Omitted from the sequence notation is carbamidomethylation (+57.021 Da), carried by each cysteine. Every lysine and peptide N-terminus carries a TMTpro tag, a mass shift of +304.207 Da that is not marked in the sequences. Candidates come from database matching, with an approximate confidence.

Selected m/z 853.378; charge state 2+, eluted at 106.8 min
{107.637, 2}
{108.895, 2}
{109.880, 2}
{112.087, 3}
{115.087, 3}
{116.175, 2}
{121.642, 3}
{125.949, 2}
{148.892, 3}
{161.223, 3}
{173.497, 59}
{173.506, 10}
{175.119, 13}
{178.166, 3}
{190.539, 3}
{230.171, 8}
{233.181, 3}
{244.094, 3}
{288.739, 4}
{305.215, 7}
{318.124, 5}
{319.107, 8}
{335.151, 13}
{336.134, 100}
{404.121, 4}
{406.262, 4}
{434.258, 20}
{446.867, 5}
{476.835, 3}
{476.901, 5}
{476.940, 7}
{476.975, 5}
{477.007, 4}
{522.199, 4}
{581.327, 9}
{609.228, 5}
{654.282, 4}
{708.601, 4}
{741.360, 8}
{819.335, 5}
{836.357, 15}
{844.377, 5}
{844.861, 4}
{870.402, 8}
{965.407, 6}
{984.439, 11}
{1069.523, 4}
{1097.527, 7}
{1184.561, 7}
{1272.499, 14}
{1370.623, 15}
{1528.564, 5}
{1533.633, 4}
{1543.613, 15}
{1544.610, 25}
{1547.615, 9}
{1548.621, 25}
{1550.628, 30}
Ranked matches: not identified

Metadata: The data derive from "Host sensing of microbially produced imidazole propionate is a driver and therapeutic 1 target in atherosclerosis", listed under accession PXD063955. Sample source (organism): Mus musculus. Proteins were subjected to digestion with trypsin. Instrument: Orbitrap Fusion, HCD.